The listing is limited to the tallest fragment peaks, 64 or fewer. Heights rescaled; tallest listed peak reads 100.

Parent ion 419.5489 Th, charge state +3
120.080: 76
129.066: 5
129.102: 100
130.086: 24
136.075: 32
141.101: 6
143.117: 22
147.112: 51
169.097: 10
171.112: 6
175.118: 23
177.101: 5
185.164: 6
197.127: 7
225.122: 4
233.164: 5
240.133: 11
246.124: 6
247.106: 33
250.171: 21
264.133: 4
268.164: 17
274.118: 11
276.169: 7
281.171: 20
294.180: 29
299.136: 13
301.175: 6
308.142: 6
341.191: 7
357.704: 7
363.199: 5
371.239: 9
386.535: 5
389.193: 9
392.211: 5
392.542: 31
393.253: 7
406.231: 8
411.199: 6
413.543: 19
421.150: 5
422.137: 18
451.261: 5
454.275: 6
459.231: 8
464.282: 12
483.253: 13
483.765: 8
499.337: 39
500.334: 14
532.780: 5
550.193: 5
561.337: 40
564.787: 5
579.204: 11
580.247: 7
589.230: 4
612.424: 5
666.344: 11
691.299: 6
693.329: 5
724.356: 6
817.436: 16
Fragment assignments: y1 +K (147.112) | y2 +F (294.180) | y3(2+) +V (197.127) | y4 +A (464.282) | y5 +P (561.337) | y5(2+) (281.171) | y8(2+) +M[Oxidation]EK (483.253) | y9(2+) +Y (564.787) | y1-H2O (129.102) | y1-NH3 (130.086) | y2-H2O (276.169) | y8-CH4SO(2+) (451.261) | b2-H2O (274.118) | b3-H2O (421.150) | b3-NH3 (422.137) | b4-H2O (550.193) | a2 (264.133) | precursor-H2O(3+) (413.543) | PA-CO internal (141.101) | AV-CO internal (143.117) | PA internal (169.097) | AV internal (171.112) | PAV internal (268.164) | F immonium (120.080) | Y immonium (136.075)
Interpretation: QYM[Oxidation]EKPAVFK
Est. probability: 99%
Next best: none found
Molecular formula: C58H89N13O16S
Calculated mass: 1255.6271 Da
Mass error: -1.8 ppm
Share of listed intensity explained: 58%
Backbone bonds with an ion: 7 of 9
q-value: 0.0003
Taxon: Caenorhabditis elegans
Observed mass: 1255.625 Da

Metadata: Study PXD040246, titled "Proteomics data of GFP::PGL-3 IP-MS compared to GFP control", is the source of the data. The sample was prepared from Caenorhabditis elegans. Recorded for this sample: material: embryos; treatment: heat stress (26 °C); extract: GFP-Trap immunoprecipitation. For digestion, trypsin was used. The fragmentation method was HCD, and the measurements were made on Orbitrap Exploris 480.